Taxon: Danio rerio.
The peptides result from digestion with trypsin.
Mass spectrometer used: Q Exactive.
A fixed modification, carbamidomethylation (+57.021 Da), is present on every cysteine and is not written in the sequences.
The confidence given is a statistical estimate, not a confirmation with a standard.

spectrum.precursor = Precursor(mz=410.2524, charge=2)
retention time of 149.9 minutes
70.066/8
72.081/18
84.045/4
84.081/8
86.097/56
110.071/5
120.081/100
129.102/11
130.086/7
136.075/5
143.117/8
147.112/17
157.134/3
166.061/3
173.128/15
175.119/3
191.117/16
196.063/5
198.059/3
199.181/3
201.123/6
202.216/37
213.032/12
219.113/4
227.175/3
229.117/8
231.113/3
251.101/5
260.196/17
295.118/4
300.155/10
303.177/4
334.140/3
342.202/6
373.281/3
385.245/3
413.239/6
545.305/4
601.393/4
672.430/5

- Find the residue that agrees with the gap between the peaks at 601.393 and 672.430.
  The residue mass of alanine (A) is 71.037, which matches the gap of 71.037.

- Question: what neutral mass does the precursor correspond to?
  818.490 Da, calculated as (m/z − 1.00728) × 2.

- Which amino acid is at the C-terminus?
  That is lysine (K).

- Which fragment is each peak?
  [(84.081, "imm. K-NH3"), (86.097, "imm. L/I"), (120.081, "imm. F"), (129.102, "y1-H2O"), (130.086, "y1-NH3"), (147.112, "y1"), (191.117, "a2"), (199.181, "internal-LI-CO"), (201.123, "internal-DL-CO"), (219.113, "b2"), (227.175, "internal-LI"), (229.117, "internal-DL"), (260.196, "y2"), (300.155, "internal-ADL"), (334.140, "b3"), (342.202, "internal-DLI"), (373.281, "y3"), (413.239, "internal-ADLI"), (601.393, "y5"), (672.430, "y6")]

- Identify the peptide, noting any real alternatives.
  FADLILK
Chance of being right: 99%
Runners-up: none